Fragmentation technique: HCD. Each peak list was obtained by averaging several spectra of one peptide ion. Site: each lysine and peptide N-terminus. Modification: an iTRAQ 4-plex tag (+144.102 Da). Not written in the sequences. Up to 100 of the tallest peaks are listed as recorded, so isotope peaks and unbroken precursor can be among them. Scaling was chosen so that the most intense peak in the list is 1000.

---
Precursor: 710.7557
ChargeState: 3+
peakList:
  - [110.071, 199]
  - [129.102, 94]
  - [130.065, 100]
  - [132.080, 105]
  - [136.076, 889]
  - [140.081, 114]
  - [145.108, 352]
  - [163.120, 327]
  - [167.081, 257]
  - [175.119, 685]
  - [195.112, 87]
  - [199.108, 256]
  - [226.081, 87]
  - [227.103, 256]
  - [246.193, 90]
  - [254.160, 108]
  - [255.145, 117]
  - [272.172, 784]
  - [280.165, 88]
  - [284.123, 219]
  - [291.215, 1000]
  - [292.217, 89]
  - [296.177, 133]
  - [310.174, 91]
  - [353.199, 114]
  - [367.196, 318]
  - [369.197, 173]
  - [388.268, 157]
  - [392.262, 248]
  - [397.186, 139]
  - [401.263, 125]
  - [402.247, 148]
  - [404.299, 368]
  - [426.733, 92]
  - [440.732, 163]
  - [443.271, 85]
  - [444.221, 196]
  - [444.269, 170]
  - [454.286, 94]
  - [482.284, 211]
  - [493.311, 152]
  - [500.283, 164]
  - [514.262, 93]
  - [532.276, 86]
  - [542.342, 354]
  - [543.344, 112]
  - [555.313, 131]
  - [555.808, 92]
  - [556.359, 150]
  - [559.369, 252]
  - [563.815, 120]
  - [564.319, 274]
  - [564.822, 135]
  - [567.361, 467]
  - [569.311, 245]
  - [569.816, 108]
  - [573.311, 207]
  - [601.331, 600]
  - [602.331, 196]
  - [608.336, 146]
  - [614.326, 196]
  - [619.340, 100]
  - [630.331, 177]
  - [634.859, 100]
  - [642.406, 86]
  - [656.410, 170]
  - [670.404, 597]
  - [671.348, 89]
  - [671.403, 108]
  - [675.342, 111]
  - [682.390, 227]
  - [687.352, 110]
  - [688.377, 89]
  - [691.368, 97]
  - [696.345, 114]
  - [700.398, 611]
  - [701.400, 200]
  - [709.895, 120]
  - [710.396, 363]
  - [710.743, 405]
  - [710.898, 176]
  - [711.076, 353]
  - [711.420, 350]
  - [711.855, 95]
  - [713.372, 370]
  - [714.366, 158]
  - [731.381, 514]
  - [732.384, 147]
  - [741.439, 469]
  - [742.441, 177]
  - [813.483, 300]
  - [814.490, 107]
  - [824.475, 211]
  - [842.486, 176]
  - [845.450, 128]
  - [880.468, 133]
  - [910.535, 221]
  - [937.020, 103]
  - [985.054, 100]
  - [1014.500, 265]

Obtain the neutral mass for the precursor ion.
By the relation M = (m/z − 1.00728) × 3, M is 2129.245 Da.

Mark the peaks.
175.119: y(1) +R
272.172: y(2) +P
500.283: y(4) +VE
601.331: y(5) +T
700.398: y(6) +V
813.483: y(7) +I
910.535: y(8) +P
542.342: b(4)
254.160: y(2)-H2O
255.145: y(2)-NH3
682.390: y(6)-H2O
563.815: y(10)-H2O 2+
444.269: int GNK
145.108: tag ion
543.344: b(4) isotope
602.331: y(5) isotope
701.400: y(6) isotope
814.490: y(7) isotope

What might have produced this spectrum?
{"ILGNKATFSPIVTVEPR": "very high, 99%"}

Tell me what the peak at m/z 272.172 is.
The peak at m/z 272.172 belongs to y(2), i.e. the last 2 residues (PR), charge 1+.